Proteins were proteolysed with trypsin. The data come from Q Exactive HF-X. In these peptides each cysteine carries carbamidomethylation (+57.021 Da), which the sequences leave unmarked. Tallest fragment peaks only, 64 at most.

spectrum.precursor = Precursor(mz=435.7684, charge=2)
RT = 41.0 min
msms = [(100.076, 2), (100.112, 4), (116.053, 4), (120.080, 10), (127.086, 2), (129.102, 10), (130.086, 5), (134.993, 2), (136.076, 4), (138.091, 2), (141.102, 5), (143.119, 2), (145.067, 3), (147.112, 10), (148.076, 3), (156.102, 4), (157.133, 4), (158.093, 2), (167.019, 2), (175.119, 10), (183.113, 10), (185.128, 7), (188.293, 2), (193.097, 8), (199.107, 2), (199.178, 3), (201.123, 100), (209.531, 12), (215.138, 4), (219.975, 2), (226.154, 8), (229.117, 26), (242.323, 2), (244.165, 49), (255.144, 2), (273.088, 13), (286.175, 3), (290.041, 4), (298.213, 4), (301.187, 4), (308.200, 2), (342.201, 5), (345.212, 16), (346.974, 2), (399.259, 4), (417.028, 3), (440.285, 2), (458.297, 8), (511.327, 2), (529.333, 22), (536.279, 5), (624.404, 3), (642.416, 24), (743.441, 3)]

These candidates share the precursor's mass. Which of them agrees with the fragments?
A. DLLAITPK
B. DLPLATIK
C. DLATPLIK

The answer is A.

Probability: 99%
Annotation: 129.102 y1-H2O, 130.086 y1-NH3, 147.112 y1, 157.133 int. LA-CO, 185.128 int. LA, 199.107 int. TP, 201.123 a2, 215.138 int. IT, 226.154 y2-H2O, 229.117 b2, 244.165 y2, 286.175 int. AIT, 298.213 int. LLA, 342.201 b3, 345.212 y3, 399.259 int. LAIT, 440.285 y4-H2O, 458.297 y4, 511.327 y5-H2O, 529.333 y5, 624.404 y6-H2O, 642.416 y6